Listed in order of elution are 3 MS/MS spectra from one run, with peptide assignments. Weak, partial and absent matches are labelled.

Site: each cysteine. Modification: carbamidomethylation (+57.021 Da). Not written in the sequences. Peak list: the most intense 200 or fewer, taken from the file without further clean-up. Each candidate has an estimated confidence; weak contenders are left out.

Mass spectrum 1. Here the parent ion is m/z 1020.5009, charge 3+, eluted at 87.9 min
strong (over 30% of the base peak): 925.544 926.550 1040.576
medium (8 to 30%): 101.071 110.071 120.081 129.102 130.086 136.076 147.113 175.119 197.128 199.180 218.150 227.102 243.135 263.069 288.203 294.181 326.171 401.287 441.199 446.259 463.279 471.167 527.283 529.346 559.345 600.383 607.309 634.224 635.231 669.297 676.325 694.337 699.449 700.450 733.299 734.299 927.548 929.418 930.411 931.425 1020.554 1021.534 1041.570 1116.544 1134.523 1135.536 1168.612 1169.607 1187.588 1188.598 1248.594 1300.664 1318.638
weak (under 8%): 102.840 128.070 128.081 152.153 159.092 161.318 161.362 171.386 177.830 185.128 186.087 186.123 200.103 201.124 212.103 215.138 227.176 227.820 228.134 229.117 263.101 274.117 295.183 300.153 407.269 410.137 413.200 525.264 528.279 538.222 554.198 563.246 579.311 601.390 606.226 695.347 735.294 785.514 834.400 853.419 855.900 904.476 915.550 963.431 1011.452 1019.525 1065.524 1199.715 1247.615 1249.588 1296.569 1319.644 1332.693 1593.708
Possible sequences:
1. KSDYISPLDDLAFDM[Oxidation]YQDPEVAQIIR as its M+1 isotope [99%]
Formula: C136H208N32O46S
Share of listed intensity explained: 48%
Bond coverage: 14 of 25
Observed mass: 3058.481 Da (M+1 peak)
Residues whose order the peaks leave open: K1-I5, P7-L8, F13-Q17, P19-E20
Peak identities: 101.071 imm. Q, 120.081 imm. F, 136.076 imm. Y, 175.119 y1, 185.128 int. LA, 199.180 int. II-CO, 200.103 int. AQ, 201.124 int. IS, 227.102 int. PE, 227.176 int. II, 229.117 int. LD, 263.069 int. DM[Oxidation], 263.101 int. FD, 288.203 y2, 300.153 int. DLA, 326.171 int. PLD, 401.287 y3, 410.137 int. FDM[Oxidation], 413.200 int. SPLD, 441.199 int. PLDD, 463.279 y8++, 525.264 int. PEVAQ, 529.346 y4, 579.311 a5, 600.383 y5, 601.390 y5 13C, 607.309 b5, 676.325 b6-H2O, 694.337 b6, 695.347 b6 13C, 699.449 y6, 700.450 y6 13C, 904.476 b8, 925.544 y8, 926.550 y8 13C, 927.548 y8 13C2, 1040.576 y9, 1134.523 b10, 1135.536 b10 13C, 1247.615 b11, 1318.638 b12, 1319.644 b12 13C

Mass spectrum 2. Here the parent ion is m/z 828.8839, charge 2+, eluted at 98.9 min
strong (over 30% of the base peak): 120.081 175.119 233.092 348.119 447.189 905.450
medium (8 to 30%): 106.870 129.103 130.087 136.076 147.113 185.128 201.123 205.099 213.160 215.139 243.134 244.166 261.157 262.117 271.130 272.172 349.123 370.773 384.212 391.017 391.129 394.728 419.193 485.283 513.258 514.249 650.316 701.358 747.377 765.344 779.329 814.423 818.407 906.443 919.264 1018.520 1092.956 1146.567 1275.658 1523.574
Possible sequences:
1. [Formyl]-GFDVFNALDLM[Oxidation]ENK [90%]
Formula: C73H109N17O25S
Share of listed intensity explained: 46%
Bond coverage: 8 of 13
Observed mass: 1655.753 Da
Residues whose order the peaks leave open: G1-F2, F5-A7, L10-E12
Peak identities: 120.081 imm. F, 129.103 y1-H2O, 130.087 y1-NH3, 147.113 y1, 205.099 a2, 233.092 b2, 261.157 y2, 348.119 b3, 349.123 b3 13C, 391.129 int. M[Oxidation]EN, 419.193 a4, 447.189 b4, 650.316 y5, 765.344 y6, 779.329 b7

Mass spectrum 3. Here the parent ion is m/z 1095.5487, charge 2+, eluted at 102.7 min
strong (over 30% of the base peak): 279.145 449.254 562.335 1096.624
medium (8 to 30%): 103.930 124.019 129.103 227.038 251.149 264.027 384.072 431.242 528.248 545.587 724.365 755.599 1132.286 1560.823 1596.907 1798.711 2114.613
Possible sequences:
1. [Formyl]-LHLGIPEAVFVEDVDSFM[Oxidation]K [35%]
Observed mass: 2189.083 Da
Peak identities: 129.103 y1-H2O, 251.149 a2, 279.145 b2, 431.242 b4-H2O, 449.254 b4, 528.248 y4, 562.335 b5

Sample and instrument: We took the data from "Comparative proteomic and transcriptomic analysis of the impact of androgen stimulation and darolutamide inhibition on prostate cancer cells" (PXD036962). Material from Homo sapiens was analysed. Protease for the digest: trypsin. Instrument and fragmentation method: Q Exactive Plus, HCD.